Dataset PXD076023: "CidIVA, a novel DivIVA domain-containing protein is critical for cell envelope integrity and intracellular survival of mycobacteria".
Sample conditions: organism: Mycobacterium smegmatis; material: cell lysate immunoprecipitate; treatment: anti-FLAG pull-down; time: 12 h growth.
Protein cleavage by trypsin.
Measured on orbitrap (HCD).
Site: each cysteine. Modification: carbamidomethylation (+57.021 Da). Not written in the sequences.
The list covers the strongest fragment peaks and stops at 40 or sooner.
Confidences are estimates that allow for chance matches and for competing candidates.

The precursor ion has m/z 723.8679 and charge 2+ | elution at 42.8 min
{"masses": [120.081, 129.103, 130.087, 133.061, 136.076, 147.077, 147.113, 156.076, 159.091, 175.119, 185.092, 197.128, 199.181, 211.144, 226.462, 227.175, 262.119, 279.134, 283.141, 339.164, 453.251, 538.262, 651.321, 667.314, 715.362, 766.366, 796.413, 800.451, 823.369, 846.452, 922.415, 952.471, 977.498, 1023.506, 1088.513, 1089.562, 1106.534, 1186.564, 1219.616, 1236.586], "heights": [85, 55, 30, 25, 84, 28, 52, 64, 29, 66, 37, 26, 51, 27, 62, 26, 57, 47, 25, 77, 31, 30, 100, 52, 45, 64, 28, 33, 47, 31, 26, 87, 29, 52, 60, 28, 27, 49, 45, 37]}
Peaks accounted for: {"y1 +K": 147.113, "y5": 651.321, "y7 +GD": 823.369, "y11": 1236.586, "y12++ +P": 667.314, "b2 +LP": 211.144, "b8": 796.413, "y1-H2O": 129.103, "y1-NH3": 130.087, "b10-NH3": 1023.506, "precursor-NH3++": 715.362, "Imm-F": 120.081}
What it could be:
1) LPSVQVGDPFMEK [probable]
Formula: C65H103N15O20S; Precursor error: -0.8 ppm; Matched intensity: 33%; Bonds covered: 5 of 12